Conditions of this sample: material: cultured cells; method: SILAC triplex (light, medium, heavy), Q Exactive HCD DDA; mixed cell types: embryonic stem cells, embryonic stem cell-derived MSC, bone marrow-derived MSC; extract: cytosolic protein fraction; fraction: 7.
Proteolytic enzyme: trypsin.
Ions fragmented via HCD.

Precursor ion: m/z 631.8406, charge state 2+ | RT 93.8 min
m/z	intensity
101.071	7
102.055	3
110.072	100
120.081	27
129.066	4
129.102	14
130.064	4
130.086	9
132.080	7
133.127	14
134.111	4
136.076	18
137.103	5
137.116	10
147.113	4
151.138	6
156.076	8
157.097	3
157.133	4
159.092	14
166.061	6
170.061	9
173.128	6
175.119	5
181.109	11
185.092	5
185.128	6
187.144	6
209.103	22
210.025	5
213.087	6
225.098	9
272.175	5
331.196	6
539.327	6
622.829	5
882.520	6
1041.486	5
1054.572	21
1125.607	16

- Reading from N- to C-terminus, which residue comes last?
  R (arginine).

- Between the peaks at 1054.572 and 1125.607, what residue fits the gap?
  The gap comes to 71.035. The residue that fits is alanine (A), residue mass 71.037.

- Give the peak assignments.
  175.119 y1 +R; 272.175 y2 +P; 539.327 y5 +PLG; 882.520 y8 +LMV; 1054.572 y10 +GD; 1125.607 y11 +A; 209.103 b2 +HA; 181.109 a2; 622.829 prec-H2O++; 101.071 int AG-CO; 129.066 int AG; 110.072 Imm-H

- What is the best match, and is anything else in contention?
  HAGDLMVPLGPR
Assignment confidence: highly likely, 90%

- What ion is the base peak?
  m/z 110.072 corresponds to Imm-H, i.e. the immonium ion of histidine.

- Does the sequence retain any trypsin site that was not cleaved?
  There are none.

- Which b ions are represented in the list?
  b2.

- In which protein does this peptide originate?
  Cullin-9 (CUL9, Q8IWT3), residues 6 to 17.